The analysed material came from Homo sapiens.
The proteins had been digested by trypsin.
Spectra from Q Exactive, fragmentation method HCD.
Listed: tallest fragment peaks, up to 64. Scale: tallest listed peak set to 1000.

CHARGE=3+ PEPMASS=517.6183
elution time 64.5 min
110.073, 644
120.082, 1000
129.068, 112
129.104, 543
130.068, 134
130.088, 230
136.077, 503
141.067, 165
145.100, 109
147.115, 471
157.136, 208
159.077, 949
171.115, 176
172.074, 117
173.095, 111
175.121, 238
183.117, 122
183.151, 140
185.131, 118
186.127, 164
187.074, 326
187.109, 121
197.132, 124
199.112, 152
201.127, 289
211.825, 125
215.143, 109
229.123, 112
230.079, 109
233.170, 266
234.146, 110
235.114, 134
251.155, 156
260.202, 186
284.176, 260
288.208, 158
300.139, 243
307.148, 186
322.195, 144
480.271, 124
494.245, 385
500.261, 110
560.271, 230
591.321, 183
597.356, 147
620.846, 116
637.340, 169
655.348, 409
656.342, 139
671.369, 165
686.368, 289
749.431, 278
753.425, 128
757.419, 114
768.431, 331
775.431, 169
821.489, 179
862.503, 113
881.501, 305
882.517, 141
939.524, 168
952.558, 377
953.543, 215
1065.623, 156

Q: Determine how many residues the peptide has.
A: Number of residues: 14.

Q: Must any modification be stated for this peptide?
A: No.

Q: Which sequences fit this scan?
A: DAGNQLALIEELHK (confidence 99%)

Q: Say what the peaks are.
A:
imm H	110.073
y1-H2O	129.104
y1-NH3	130.088
y1	147.115
a2	159.077
b2	187.074
y2	284.176
y10^2	597.356
y5-H2O	637.340
y5	655.348
y6	768.431
y7	881.501
y8	952.558
y9	1065.623

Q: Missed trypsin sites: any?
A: No site was missed.

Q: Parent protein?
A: Stalled ribosome sensor GCN1 (GCN1, Q92616), residues 2224 to 2237.

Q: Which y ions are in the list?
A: y1, y2, y5, y6, y7, y8, y9 and y10.